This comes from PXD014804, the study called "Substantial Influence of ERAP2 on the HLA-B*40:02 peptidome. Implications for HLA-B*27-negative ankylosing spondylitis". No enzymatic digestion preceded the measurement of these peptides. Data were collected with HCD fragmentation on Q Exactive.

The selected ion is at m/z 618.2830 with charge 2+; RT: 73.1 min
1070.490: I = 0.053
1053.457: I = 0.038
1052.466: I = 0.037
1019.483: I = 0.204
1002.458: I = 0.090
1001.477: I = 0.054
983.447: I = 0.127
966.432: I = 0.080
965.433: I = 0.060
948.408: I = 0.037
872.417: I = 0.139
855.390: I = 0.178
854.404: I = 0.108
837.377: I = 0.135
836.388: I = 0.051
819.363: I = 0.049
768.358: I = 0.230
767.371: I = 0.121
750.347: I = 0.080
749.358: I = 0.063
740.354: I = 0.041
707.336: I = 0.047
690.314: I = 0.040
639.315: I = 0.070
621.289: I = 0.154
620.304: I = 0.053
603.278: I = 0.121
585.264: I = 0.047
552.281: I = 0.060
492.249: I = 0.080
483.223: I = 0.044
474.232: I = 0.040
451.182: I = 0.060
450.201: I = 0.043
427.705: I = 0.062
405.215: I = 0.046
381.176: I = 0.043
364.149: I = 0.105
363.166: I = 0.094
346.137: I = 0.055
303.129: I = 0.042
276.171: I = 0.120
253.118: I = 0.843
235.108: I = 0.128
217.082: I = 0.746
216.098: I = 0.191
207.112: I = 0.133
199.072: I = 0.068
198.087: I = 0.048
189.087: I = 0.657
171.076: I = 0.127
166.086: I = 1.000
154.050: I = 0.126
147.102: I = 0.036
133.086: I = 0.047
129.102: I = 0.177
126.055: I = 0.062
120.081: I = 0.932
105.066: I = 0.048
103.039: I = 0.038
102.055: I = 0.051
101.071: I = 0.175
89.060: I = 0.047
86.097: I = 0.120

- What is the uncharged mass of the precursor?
  Computed: 1234.551 Da. Method: (m/z − 1.00728) × 2.

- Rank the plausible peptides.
  SEFKEFSQSF
Confidence in the match: almost certain, 99%
Other possibilities: none found

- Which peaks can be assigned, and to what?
  166.086 -> y1+, 253.118 -> y2+, 381.176 -> y3+, 872.417 -> y7+, 1019.483 -> y8+, 217.082 -> b2+, 364.149 -> b3+, 492.249 -> b4+, 621.289 -> b5+, 768.358 -> b6+, 855.390 -> b7+, 983.447 -> b8+, 1070.490 -> b9+, 235.108 -> y2-H2O+, 363.166 -> y3-H2O+, 450.201 -> y4-H2O+, 451.182 -> y4-NH3+, 854.404 -> y7-H2O+, 427.705 -> y7-H2O++, 1001.477 -> y8-H2O+, 1002.458 -> y8-NH3+, 199.072 -> b2-H2O+, 346.137 -> b3-H2O+, 474.232 -> b4-H2O+, 603.278 -> b5-H2O+, 750.347 -> b6-H2O+, 837.377 -> b7-H2O+, 965.433 -> b8-H2O+, 966.432 -> b8-NH3+, 483.223 -> b8-H2O++, 1052.466 -> b9-H2O+, 1053.457 -> b9-NH3+, 189.087 -> a2+, 198.087 -> int(SQ-H2O), 216.098 -> int(SQ), 276.171 -> int(FK), 303.129 -> int(SQS), 405.215 -> int(EFK), 552.281 -> int(FKEF), 101.071 -> Imm-Q, 102.055 -> Imm-E, 120.081 -> Imm-F

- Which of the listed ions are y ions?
  y1, y2, y3, y7 and y8.

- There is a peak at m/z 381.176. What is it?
  m/z 381.176 is due to y3+, that is, the last 3 residues (QSF), charge 1+.